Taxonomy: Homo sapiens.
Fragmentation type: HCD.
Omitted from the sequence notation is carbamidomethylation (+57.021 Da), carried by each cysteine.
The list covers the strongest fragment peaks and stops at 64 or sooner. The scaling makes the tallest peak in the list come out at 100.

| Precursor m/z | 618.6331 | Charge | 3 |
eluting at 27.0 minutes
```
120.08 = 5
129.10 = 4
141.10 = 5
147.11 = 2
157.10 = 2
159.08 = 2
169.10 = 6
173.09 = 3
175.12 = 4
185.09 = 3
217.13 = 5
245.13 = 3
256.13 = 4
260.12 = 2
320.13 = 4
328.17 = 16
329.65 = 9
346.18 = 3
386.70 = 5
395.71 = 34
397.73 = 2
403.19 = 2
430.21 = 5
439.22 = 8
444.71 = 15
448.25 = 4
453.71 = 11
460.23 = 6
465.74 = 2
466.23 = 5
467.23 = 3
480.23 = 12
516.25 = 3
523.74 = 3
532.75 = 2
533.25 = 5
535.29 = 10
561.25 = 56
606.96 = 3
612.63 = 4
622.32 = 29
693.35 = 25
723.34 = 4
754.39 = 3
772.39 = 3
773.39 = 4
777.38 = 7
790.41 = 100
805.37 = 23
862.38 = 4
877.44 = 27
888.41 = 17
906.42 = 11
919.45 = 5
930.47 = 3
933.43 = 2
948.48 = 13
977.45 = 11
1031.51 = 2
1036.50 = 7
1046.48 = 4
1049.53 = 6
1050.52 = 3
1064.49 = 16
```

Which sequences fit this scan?
N(deam)RSAMPFTASPASSTTAR
P(correct): 0.99

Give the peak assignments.
175.12 [y(1)], 448.25 [y(4)], 535.29 [y(5)], 622.32 [y(6)], 693.35 [y(7)], 790.41 [y(8)], 395.71 [y(8)²⁺], 877.44 [y(9)], 439.22 [y(9)²⁺], 948.48 [y(10)], 1049.53 [y(11)], 430.21 [b(4)], 561.25 [b(5)], 329.65 [b(6)²⁺], 805.37 [b(7)], 403.19 [b(7)²⁺], 906.42 [b(8)], 453.71 [b(8)²⁺], 977.45 [b(9)], 1064.49 [b(10)], 532.75 [b(10)²⁺], 772.39 [y(8)-H2O], 773.39 [y(8)-NH3], 386.70 [y(8)-H2O²⁺], 930.47 [y(10)-H2O], 465.74 [y(10)-H2O²⁺], 466.23 [y(10)-NH3²⁺], 1031.51 [y(11)-H2O], 888.41 [b(8)-H2O], 444.71 [b(8)-H2O²⁺], 480.23 [b(9)-H2O²⁺], 1046.48 [b(10)-H2O], 523.74 [b(10)-H2O²⁺], 533.25 [a(5)], 777.38 [a(7)], 1036.50 [a(10)], 612.63 [parent-H2O³⁺], 141.10 [internal-PA-CO], 157.10 [internal-SP-CO], 159.08 [internal-SA], 169.10 [internal-PA], 173.09 [internal-TA], 185.09 [internal-SP], 217.13 [internal-PF-CO], 245.13 [internal-PF], 256.13 [internal-ASP], 260.12 [internal-TAS], 328.17 [internal-PFT-H2O], 346.18 [internal-PFT], 120.08 [imm(F)]

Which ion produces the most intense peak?
The signal at m/z 790.41 is annotated y(8): the last 8 residues (PASSTTAR), charge 1+.

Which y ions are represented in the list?
y1, y4, y5, y6, y7, y8, y9, y10 and y11.